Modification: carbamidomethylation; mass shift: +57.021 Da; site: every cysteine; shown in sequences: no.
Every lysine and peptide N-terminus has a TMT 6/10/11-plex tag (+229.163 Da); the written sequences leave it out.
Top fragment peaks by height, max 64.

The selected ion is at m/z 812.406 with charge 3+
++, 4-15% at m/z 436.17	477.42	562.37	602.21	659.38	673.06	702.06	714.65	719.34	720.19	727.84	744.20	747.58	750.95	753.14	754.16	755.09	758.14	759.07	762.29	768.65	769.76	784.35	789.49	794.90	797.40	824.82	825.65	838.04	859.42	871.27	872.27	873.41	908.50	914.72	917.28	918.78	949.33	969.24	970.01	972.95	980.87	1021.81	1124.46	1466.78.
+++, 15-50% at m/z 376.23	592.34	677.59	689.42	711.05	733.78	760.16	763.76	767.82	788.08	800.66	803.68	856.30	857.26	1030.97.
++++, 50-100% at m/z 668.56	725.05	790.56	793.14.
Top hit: YQAQSSTEQTLLS(+79.97)PSEK
Posterior probability: 90%
Could also be: -
Molecular formula: C96[13C]8H170N23[15N]2O39P; Monoisotopic mass: 2434.2034 Da; Bonds covered: 6 of 16; Precursor neutral mass: 2434.196 Da; Residues whose order the peaks leave open: Y1-E8, Q9-T10, P14-E16
Fragment ions:
- y(1), 376.23
- y(4), 689.42
- y(5), 856.30
- b(8), 1124.46
- b(10)^2, 677.59
- b(11), 1466.78
- b(11)^2, 733.78
- b(12)^2, 790.56
- b(16)^2, 1030.97
- y(6)-H3PO4^2, 436.17
- y(16)-H3PO4^2, 972.95
- b(10)-H2O^2, 668.56
- b(11)-H2O^2, 725.05
- b(13)-H3PO4^2, 824.82
- b(15)-H3PO4^2, 917.28
- y(3) or b(3), 592.34
- y(5)+i, 857.26

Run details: Taxon: Homo sapiens. Experimental condition: strain: HEK293T; material: cells; extract: phosphopeptide enrichment (Fe-NTA); fraction: 4. Proteins were subjected to digestion with trypsin. Spectra were recorded on Orbitrap Fusion Lumos using CID fragmentation. Fragments were measured at unit resolution, so match them within 0.5 m/z.